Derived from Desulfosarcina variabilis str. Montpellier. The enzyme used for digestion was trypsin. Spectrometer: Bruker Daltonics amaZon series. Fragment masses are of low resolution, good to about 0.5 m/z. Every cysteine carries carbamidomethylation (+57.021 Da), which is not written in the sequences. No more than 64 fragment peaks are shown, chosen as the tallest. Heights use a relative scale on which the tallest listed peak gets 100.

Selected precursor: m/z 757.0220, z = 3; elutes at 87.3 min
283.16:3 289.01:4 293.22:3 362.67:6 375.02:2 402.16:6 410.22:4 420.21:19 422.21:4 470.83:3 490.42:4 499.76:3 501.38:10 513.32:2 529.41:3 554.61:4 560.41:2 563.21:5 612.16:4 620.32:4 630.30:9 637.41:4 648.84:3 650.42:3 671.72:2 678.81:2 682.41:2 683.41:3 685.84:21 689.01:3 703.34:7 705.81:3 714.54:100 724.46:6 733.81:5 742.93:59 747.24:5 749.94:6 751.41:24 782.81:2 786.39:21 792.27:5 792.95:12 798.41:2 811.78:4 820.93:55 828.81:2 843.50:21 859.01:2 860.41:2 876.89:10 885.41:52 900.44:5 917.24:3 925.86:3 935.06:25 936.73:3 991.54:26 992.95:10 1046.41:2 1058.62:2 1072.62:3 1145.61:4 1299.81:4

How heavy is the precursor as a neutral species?
With 1.00728 as the proton mass, (m/z − 1.00728) × 3 = 2268.044 Da.

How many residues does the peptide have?
Number of residues: 22.

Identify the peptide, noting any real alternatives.
AGCIVEGVGGMNQGTNGLQNHR
Assignment confidence: firm, 99%

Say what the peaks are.
y6 2+ = 362.67, b4 = 402.16, y7 2+ = 420.21, b5 = 501.38, b6 = 630.30, b13 2+ = 637.41, y6 = 724.46, prec-H2O 3+ = 751.41, b8 = 786.39, b17-H2O 2+ = 792.95, b9 = 843.50, y17 2+ = 885.41, b10 = 900.44, b12 = 1145.61

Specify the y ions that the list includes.
y6, y7 and y17.

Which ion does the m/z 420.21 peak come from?
That's y7 2+ at m/z 420.21, in other words the last 7 residues (NGLQNHR), charge 2+.

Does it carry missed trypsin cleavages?
None.